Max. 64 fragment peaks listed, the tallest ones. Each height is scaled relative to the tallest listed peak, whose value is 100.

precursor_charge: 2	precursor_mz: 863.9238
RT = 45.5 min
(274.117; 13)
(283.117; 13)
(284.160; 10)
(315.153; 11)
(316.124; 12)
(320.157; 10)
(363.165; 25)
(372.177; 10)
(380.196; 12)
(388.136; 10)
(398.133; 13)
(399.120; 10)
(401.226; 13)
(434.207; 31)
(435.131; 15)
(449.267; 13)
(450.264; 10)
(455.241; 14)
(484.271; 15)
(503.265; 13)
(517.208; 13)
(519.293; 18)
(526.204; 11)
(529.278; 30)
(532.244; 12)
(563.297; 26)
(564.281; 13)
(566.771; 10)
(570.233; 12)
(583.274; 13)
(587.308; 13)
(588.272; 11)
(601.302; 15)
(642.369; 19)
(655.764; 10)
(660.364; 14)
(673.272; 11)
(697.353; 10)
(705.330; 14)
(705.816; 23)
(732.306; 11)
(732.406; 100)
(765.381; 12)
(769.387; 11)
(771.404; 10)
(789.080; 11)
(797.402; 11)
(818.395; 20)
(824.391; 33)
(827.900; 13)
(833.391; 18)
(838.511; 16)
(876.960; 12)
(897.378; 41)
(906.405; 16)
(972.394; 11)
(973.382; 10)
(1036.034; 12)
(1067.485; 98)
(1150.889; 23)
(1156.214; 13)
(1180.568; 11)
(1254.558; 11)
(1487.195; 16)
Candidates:
1) TFNALLGIDEAEFMR [0.90]
PTMs: none
Calculated mass: 1725.8396 Da
Share of listed intensity explained: 24%
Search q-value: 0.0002
From protein: Tryptophan halogenase (CCNA_01054, A0A0H3C8I7)
Residues: 58-72
Measured neutral mass: 1725.833 Da
Residues the ladder does not order: T1-N3, G7-I8, D9-R15
Labelled peaks: y9 at 1067.485 | y7 at 897.378 | b4 at 434.207 | b5-H2O at 529.278 | b3 at 363.165 | b6-H2O at 642.369 | b6 at 660.364 | y10 at 1180.568

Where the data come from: Sample origin: Caulobacter vibrioides NA1000. Proteolytic enzyme: trypsin. MS used: timsTOF Pro.